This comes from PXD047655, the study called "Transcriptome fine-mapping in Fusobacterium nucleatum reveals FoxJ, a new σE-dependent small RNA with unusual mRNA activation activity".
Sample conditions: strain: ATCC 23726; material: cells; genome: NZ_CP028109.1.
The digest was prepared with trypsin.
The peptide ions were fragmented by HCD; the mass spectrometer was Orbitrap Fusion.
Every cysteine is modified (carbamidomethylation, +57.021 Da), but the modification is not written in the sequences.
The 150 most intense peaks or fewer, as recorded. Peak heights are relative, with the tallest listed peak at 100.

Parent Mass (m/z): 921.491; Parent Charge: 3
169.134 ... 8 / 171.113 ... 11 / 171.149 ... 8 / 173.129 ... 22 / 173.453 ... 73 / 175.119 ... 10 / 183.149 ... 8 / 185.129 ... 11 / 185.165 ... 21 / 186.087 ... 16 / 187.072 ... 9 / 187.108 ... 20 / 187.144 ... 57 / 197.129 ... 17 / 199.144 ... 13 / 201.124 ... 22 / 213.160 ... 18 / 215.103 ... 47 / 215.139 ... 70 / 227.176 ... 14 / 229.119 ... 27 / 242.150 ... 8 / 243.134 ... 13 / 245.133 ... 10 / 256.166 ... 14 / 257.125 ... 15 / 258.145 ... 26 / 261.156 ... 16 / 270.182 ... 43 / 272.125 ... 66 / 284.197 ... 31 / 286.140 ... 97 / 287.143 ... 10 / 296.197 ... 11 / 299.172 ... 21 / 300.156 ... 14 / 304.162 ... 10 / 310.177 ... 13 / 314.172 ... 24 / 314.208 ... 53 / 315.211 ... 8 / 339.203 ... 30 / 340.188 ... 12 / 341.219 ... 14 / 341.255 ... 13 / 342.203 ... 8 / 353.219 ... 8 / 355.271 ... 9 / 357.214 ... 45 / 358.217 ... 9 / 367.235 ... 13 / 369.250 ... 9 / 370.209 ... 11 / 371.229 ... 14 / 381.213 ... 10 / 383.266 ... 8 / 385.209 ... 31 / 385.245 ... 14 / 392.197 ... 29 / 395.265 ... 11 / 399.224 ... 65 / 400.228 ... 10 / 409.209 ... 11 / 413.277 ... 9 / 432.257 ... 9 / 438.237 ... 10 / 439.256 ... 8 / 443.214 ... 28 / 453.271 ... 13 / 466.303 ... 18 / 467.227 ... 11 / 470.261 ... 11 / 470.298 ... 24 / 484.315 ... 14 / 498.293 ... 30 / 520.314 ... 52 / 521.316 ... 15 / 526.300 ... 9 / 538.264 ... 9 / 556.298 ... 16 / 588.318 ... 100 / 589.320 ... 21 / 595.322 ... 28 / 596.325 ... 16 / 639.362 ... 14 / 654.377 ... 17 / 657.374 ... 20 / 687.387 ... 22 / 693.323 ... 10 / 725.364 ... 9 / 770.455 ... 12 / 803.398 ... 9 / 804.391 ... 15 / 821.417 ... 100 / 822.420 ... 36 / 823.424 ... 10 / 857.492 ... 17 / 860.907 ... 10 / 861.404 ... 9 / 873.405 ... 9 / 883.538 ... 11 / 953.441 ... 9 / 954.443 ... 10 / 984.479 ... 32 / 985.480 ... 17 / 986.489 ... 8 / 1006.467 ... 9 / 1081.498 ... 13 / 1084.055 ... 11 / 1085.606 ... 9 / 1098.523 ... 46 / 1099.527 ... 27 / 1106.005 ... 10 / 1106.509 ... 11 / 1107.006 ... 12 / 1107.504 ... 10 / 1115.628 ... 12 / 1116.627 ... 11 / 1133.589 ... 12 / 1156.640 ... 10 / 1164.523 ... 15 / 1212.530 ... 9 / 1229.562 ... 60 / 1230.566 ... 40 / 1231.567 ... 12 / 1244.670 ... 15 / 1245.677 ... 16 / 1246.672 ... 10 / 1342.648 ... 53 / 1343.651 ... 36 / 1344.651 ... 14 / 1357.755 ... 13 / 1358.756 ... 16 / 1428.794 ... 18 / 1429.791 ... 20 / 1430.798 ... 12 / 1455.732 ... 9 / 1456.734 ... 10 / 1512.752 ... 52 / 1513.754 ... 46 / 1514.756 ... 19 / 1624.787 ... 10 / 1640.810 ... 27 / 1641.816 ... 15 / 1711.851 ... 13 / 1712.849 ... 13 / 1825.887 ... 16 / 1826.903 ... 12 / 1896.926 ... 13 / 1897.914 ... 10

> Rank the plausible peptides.
1. VDGLLVGVIANAQGLLMNYPEYREK [near certain, 99%]

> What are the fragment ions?
187.11 is a2; 215.10 is b2; 256.17 is internal VGV; 257.13 is internal ANA; 258.15 is y2-H2O; 270.18 is internal LVG; 272.13 is b3; 284.20 is internal GLL; 286.14 is internal DGL; 287.14 is internal DGL isotope; 299.17 is internal IAN; 341.22 is internal GVIA; 357.21 is a4; 358.22 is internal LLM; 369.25 is internal LVGV; 370.21 is internal IANA; 383.27 is internal GLLV; 385.21 is b4; 399.22 is internal DGLL; 400.23 is internal DGLL isotope; 432.26 is y3; 470.30 is a5; 498.29 is b5; 595.32 is y4; 596.33 is y4 isotope; 654.38 is b7; 803.40 is y6-H2O; 804.39 is y6-NH3; 821.42 is y6; 822.42 is y6 isotope; 823.42 is y6 2nd isotope; 984.48 is y7; 985.48 is y7 isotope; 986.49 is y7 2nd isotope; 1081.50 is y8-NH3; 1098.52 is y8; 1099.53 is y8 isotope; 1212.53 is y9-NH3; 1229.56 is y9; 1230.57 is y9 isotope; 1231.57 is y9 2nd isotope; 1342.65 is y10; 1343.65 is y10 isotope; 1344.65 is y10 2nd isotope; 1455.73 is y11; 1456.73 is y11 isotope; 1512.75 is y12; 1513.75 is y12 isotope; 1514.76 is y12 2nd isotope; 1640.81 is y13; 1641.82 is y13 isotope; 1711.85 is y14; 1712.85 is y14 isotope; 1825.89 is y15; 1826.90 is y15 isotope; 1896.93 is y16; 1897.91 is y16 isotope
Likely co-fragmented peptide: TIVVAIETMILHPIYK (2+), giving 215.14 is b2; 310.18 is y2; 314.21 is b3; 413.28 is b4; 484.32 is b5; 520.31 is y4; 657.37 is y5; 770.46 is y6; 883.54 is y7; 1115.63 is y9; 1244.67 is y10; 1357.76 is y11; 1428.79 is y12